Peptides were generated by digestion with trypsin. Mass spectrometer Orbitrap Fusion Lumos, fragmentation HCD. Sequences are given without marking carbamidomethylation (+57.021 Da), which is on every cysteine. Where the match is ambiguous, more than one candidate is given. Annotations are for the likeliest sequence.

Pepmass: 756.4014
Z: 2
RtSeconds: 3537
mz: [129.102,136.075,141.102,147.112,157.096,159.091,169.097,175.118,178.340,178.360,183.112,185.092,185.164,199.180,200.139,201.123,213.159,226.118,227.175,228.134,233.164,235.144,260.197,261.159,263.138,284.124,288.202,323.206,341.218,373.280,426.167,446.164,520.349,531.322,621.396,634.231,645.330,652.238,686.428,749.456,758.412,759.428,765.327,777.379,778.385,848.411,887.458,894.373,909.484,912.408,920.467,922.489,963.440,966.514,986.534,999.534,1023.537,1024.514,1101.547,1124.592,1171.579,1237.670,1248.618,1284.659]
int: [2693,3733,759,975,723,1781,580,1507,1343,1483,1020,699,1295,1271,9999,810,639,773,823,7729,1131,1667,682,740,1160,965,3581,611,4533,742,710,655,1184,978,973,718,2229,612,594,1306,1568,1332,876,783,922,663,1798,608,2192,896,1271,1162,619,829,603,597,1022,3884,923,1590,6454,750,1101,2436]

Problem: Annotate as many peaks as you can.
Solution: 147.11 (y1 +K), 260.20 (y2 +L), 373.28 (y3 +L), 520.35 (y4 +F), 621.40 (y5 +T), 749.46 (y7 +GA), 909.48 (y8 +C), 1024.51 (y9 +D), 1171.58 (y10 +F), 1284.66 (y11 +I), 228.13 (b2 +NL), 341.22 (b3 +I), 129.10 (y1-H2O), 323.21 (b3-H2O), 200.14 (a2), 199.18 (int LI-CO), 227.18 (int LI), 233.16 (int IF-CO), 261.16 (int IF)

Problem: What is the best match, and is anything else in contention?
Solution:
1) NLIFDCGATFLLK (prob. 0.99)

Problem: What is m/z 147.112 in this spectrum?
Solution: Assignment for m/z 147.112: y1, i.e. the last residue (K), charge 1+.

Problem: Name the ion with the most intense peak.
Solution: The peak at m/z 200.139 is a2: the first 2 residues (NL), charge 1+, minus CO.

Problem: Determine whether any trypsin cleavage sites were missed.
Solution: None.

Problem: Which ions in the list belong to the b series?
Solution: b2 and b3.